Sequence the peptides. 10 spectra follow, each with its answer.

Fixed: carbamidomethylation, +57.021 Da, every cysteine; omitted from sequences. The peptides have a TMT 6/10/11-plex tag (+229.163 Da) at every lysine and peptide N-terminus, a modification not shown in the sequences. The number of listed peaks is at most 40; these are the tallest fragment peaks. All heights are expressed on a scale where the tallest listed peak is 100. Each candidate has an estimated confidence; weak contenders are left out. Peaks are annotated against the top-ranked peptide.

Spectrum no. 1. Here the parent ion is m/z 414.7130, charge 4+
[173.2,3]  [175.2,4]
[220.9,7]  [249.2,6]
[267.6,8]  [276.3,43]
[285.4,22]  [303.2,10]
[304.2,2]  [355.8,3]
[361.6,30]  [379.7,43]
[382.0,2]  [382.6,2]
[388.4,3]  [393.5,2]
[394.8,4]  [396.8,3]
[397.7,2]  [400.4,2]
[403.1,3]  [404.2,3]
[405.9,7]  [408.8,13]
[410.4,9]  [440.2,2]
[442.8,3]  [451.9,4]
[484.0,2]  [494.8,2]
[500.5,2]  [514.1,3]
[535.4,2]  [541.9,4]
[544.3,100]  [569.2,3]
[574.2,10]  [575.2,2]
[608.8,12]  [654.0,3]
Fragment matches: 175.2 (y1); 303.2 (y2); 440.2 (y3); 569.2 (y4); 285.4 (y4^2); 541.9 (y8^2); 361.6 (y8^3); 574.2 (b3); 544.3 (b7^2); 608.8 (b8^2); 410.4 (precursor-H2O^4); 575.2 (b3+i)
What it could be:
  SQELREDEHQR (confidence 95%)
Formula: C64[13C]4H111N22[15N]O25; Calculated monoisotopic mass: 1654.8226 Da; Precursor mass error: +0.2 ppm; Intensity explained: 54%; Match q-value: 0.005

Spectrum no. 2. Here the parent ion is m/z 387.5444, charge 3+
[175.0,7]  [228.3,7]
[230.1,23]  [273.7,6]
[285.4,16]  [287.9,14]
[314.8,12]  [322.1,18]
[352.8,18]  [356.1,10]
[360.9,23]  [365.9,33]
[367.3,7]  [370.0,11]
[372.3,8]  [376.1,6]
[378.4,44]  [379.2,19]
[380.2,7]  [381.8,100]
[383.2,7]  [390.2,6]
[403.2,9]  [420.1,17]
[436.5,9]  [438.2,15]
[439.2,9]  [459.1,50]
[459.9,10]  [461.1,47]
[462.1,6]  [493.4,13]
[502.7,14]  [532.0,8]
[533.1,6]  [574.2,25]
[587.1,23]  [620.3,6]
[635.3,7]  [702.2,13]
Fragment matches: 175.0 (y1); 322.1 (y2); 459.1 (y3); 230.1 (y3^2); 587.1 (y4); 390.2 (b1); 461.1 (b2); 574.2 (b3); 702.2 (b4); 420.1 (b5^2); 381.8 (precursor-H2O^3); 459.9 (y3+i); 462.1 (b2+i)
What it could be:
  CALQHFR (confidence 99%)
Formula: C48[13C]4H82N15[15N]O12S; Calculated monoisotopic mass: 1159.6123 Da; Precursor mass error: -0.8 ppm; Intensity explained: 50%; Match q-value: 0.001

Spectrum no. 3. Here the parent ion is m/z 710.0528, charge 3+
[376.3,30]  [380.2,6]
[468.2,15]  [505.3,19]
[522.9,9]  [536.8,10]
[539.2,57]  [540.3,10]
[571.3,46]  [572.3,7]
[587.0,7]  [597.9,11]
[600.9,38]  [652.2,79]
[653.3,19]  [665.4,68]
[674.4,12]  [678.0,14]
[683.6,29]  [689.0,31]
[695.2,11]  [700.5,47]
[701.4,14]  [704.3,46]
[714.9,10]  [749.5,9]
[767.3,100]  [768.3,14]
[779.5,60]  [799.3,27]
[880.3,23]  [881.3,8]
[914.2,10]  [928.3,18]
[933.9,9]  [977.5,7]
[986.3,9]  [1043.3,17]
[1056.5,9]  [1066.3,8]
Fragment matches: 571.3 (y5); 700.5 (y6); 799.3 (y7); 928.3 (y8); 1056.5 (y9); 380.2 (b4^2); 536.8 (b7^2); 600.9 (b8^2); 665.4 (b9^2); 714.9 (b10^2); 779.5 (b11^2); 933.9 (b14^2); 977.5 (b15^2); 704.3 (precursor-H2O^3); 572.3 (y5+i); 701.4 (y6+i)
What it could be:
  DREEISLQEVEPVISR (confidence 99%)
Formula: C88[13C]4H155N24[15N]O32; Calculated monoisotopic mass: 2127.1375 Da; Precursor mass error: -0.4 ppm; Intensity explained: 43%; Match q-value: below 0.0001; Protein: Torsin-2A (Tor2a, Q8R1J9); Protein's organism: Mus musculus

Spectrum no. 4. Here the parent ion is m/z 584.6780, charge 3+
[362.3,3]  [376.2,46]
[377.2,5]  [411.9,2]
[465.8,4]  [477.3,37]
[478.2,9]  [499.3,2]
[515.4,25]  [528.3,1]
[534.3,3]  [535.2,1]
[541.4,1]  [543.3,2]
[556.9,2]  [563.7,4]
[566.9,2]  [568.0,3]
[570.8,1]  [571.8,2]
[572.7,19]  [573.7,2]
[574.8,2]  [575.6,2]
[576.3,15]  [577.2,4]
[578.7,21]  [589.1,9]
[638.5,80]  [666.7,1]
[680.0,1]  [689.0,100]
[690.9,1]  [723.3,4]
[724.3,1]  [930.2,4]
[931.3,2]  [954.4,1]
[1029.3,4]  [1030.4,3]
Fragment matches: 376.2 (y1); 477.3 (y2); 576.3 (y3); 723.3 (y4); 362.3 (y4^2); 930.2 (b6); 465.8 (b6^2); 1029.3 (b7); 515.4 (b7^2); 589.1 (b8^2); 638.5 (b9^2); 689.0 (b10^2); 578.7 (precursor-H2O^3); 377.2 (y1+i); 478.2 (y2+i); 577.2 (y3+i); 724.3 (y4+i); 931.3 (b6+i); 1030.4 (b7+i)
What it could be:
  ELDTIEVFVTK (confidence 99%)
Formula: C75[13C]8H136N14[15N]2O24; Calculated monoisotopic mass: 1751.0122 Da; Precursor mass error: -0.0 ppm; Intensity explained: 87%; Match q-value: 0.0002; Protein: Alpha/beta hydrolase domain-containing protein 17A (Abhd17a, Q99JW1); Protein's organism: Mus musculus

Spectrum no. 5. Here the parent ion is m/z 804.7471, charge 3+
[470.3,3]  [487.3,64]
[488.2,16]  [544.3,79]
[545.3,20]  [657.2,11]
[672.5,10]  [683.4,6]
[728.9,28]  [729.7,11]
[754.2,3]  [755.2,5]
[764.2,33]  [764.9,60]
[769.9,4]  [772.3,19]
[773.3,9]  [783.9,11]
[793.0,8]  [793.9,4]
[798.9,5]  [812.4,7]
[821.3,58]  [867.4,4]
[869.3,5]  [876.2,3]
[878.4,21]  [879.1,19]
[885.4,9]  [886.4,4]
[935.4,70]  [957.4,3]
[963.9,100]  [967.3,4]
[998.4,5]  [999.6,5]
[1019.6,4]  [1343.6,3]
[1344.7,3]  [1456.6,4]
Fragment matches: 487.3 (y4); 544.3 (y5); 772.3 (y7); 885.4 (y8); 683.4 (b5); 812.4 (b6); 998.4 (b7); 1343.6 (b10); 672.5 (b10^2); 1456.6 (b11); 728.9 (b11^2); 764.2 (b12^2); 821.3 (b13^2); 878.4 (b14^2); 935.4 (b15^2); 963.9 (b16^2); 754.2 (y7-H2O); 867.4 (y8-H2O); 869.3 (b14-H2O^2); 657.2 (y6 or y12^2); 798.9 (precursor-H2O^3); 488.2 (y4+i); 545.3 (y5+i); 773.3 (y7+i); 886.4 (y8+i)
What it could be:
  AGPEVEWTEDLALDLGPQSR (confidence 99%)
Formula: C103[13C]4H167N26[15N]O36; Calculated monoisotopic mass: 2411.2172 Da; Precursor mass error: +1.0 ppm; Intensity explained: 80%; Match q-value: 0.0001; Protein: Phospholipid transfer protein C2CD2L (C2cd2l, Q80X80); Protein's organism: Mus musculus

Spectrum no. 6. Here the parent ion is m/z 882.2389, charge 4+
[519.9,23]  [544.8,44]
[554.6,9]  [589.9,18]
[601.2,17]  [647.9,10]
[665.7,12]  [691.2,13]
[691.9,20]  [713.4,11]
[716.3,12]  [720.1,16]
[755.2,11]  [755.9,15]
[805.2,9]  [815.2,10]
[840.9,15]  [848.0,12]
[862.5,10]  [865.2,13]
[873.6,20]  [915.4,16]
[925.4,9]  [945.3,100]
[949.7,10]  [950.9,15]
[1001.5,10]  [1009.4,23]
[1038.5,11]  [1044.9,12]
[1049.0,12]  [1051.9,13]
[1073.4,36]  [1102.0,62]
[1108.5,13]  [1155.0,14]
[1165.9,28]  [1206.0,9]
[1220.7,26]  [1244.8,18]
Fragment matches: 945.3 (y18^2); 1009.4 (y19^2); 1044.9 (y20^2); 1073.4 (y21^2); 1102.0 (y22^2); 1165.9 (y23^2); 1244.8 (y25^2); 925.4 (b7); 1038.5 (b8); 1220.7 (y11-NH3)
What it could be:
  ILAAQAQLSAQGGAQPSVEAPAPPRPTATQLTR (confidence 90%)
Formula: C150[13C]4H258N45[15N]O48; Calculated monoisotopic mass: 3524.9266 Da; Precursor mass error: -0.0 ppm; Intensity explained: 43%; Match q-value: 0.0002; Protein: Mitochondrial glutamate carrier 1 (Slc25a22, Q9D6M3); Protein's organism: Mus musculus

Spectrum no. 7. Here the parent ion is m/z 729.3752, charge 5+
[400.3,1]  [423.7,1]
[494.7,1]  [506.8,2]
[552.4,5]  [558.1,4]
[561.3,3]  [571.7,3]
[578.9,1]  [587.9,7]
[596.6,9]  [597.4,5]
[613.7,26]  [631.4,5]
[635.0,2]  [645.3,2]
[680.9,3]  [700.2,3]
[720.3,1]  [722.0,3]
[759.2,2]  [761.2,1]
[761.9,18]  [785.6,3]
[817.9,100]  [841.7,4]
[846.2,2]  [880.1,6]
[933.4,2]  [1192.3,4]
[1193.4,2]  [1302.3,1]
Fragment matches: 761.9 (y17^3); 785.6 (y18^3); 817.9 (y19^3); 558.1 (b4); 645.3 (b5); 759.2 (b7); 561.3 (b10^2); 1192.3 (b11); 596.6 (b11^2); 1193.4 (b11+i)
What it could be:
  VASASGGSCDAPAPAPFNHRPGRPYCPFIK (confidence 90%)
Formula: C156[13C]8H250N44[15N]2O44S2; Calculated monoisotopic mass: 3641.8390 Da; Precursor mass error: +0.2 ppm; Intensity explained: 63%; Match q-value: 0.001; Protein: Drebrin (Dbn1, Q9QXS6); Protein's organism: Mus musculus

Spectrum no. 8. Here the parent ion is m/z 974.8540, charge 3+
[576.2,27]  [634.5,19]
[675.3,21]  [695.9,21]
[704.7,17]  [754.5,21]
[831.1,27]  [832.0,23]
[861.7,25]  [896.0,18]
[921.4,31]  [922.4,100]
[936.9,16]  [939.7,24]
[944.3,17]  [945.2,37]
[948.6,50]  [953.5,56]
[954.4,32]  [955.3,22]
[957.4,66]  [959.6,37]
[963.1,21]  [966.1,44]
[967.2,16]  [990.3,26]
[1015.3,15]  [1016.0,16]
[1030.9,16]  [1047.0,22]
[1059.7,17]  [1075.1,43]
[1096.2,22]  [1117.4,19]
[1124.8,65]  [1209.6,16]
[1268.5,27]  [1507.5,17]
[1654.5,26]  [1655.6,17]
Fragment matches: 576.2 (y5); 675.3 (y6); 831.1 (y8); 944.3 (y9); 1015.3 (y10); 1268.5 (y13); 634.5 (y13^2); 939.7 (y18^2); 704.7 (b11^2); 1507.5 (b12); 754.5 (b12^2); 1654.5 (b13); 990.3 (b17^2); 1047.0 (b18^2); 1075.1 (b19^2); 1124.8 (b20^2); 1209.6 (b22^2); 896.0 (b15-H2O^2); 1655.6 (b13+i)
What it could be:
  TLFPGQGNNSYVFPGVALGVVACGLR (confidence 90%)
Formula: C130[13C]4H209N34[15N]O36S; Calculated monoisotopic mass: 2921.5425 Da; Precursor mass error: -0.8 ppm; Intensity explained: 40%; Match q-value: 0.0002; Protein: NADP-dependent malic enzyme (Me1, P06801); Protein's organism: Mus musculus

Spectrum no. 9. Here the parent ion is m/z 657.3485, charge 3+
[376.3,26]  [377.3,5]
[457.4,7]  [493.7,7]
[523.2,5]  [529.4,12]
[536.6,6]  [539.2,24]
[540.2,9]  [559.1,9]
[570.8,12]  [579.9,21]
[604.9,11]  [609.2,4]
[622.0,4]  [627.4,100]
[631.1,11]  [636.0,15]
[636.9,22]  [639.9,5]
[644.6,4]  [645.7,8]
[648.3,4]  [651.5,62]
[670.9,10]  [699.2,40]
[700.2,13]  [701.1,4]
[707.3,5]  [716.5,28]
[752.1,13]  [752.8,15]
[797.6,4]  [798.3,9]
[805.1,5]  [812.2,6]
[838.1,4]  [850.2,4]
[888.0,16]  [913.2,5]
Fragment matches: 376.3 (y1); 539.2 (y2); 699.2 (y3); 812.2 (y4); 913.2 (y5); 457.4 (y5^2); 493.7 (b7^2); 529.4 (b8^2); 579.9 (b9^2); 716.5 (b11^2); 570.8 (b9-H2O^2); 627.4 (b10-H2O^2); 707.3 (b11-H2O^2); 651.5 (precursor-H2O^3); 377.3 (y1+i); 540.2 (y2+i); 700.2 (y3+i)
What it could be:
  EESPSNLATLCYK (confidence 90%)
Formula: C80[13C]8H142N18[15N]2O28S; Calculated monoisotopic mass: 1969.0232 Da; Precursor mass error: +0.2 ppm; Intensity explained: 67%; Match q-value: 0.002; Protein: Protein HID1 (Hid1, Q8R1F6); Protein's organism: Mus musculus

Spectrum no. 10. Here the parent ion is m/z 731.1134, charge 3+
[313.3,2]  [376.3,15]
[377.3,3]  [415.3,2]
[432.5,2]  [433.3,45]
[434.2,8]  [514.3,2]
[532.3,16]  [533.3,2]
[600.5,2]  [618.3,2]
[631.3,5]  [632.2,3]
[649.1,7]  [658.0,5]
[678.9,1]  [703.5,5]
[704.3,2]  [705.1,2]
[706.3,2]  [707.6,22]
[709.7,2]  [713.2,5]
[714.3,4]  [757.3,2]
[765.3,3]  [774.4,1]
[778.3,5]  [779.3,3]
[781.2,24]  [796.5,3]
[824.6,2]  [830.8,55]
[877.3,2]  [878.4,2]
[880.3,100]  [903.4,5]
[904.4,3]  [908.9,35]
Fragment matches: 376.3 (y1); 433.3 (y2); 532.3 (y3); 631.3 (y4); 778.3 (y5); 796.5 (y14^2); 903.4 (b7); 658.0 (b12^2); 707.6 (b13^2); 781.2 (b14^2); 830.8 (b15^2); 880.3 (b16^2); 908.9 (b17^2); 377.3 (y1+i); 434.2 (y2+i); 533.3 (y3+i); 632.2 (y4+i); 779.3 (y5+i); 904.4 (b7+i)
What it could be:
  SGLLGFVGPGSLVFVVGK (confidence 90%)
Formula: C99[13C]8H173N21[15N]2O25; Calculated monoisotopic mass: 2190.3182 Da; Precursor mass error: +0.1 ppm; Intensity explained: 87%; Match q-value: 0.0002; Protein: Disco-interacting protein 2 homolog B (Dip2b, Q3UH60); Protein's organism: Mus musculus

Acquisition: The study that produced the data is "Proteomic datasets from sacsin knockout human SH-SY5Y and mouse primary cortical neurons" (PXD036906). The sample was obtained from Mus musculus. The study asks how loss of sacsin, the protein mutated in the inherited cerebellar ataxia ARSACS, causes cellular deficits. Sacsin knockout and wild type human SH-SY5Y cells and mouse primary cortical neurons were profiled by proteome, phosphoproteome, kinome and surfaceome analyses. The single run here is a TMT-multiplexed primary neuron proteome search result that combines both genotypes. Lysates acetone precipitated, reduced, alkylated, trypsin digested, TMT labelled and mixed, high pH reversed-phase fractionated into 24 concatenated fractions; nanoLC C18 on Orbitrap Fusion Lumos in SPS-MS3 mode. Digestion of the proteins employed trypsin. How were the ions fragmented? By CID. Fragment m/z values are accurate only to about 0.5.